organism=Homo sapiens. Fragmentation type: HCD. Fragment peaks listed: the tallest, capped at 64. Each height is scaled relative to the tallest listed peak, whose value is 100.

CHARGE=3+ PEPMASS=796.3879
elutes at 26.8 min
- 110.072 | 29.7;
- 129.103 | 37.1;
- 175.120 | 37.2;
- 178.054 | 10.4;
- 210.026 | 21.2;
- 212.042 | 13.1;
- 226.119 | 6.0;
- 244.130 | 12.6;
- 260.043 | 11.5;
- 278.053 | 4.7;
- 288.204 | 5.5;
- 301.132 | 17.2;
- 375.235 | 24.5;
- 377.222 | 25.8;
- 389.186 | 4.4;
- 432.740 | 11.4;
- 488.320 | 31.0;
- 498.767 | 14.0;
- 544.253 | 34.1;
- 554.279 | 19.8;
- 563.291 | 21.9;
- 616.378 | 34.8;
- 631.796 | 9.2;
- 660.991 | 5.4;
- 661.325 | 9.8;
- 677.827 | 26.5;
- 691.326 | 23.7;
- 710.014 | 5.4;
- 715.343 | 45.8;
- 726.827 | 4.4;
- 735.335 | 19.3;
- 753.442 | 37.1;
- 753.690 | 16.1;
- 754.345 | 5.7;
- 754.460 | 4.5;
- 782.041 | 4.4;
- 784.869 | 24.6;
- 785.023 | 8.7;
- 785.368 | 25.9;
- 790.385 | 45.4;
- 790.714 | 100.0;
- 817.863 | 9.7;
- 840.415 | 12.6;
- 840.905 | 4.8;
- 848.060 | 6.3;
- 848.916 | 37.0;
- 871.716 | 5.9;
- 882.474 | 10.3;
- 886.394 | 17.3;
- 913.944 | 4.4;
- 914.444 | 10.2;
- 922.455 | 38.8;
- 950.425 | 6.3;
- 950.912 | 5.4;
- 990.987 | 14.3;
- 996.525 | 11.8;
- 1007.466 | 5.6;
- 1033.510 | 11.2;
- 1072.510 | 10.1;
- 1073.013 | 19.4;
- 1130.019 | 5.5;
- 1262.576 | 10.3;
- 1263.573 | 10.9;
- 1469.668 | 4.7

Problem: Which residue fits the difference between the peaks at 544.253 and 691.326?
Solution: The spacing comes out at 147.073. That corresponds to phenylalanine (F), residue mass 147.068.

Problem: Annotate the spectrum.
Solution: 175.120 y1; 288.204 y2; 375.235 y3; 488.320 y4; 616.378 y5; 753.442 y6; 377.222 y6++; 882.474 y7; 996.525 y8; 498.767 y8++; 563.291 y9++; 677.827 y11++; 1469.668 y12; 735.335 y12++; 784.869 y13++; 848.916 y14++; 922.455 y15++; 990.987 y16++; 660.991 y16+++; 1072.510 y17++; 715.343 y17+++; 1130.019 y18++; 753.690 y18+++; 244.130 b2; 544.253 b4; 691.326 b5; 1033.510 b8; 1262.576 b10; 631.796 b10++; 817.863 b13++; 886.394 b14++; 950.425 b15++; 432.740 y7-H2O++; 554.279 y9-H2O++; 726.827 y12-NH3++; 840.415 y14-NH3++; 913.944 y15-NH3++; 226.119 b2-H2O; 389.186 b3-H2O; 790.385 precursor-H2O+++; 790.714 precursor-NH3+++; 301.132 internal YH; 110.072 Imm-H; 661.325 y16+++ 13C; 785.368 y13++ 13C; 1073.013 y17++ 13C; 1263.573 b10 13C

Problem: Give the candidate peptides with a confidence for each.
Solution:
1) KDYHFKVDNDENEHQLSLR: 99%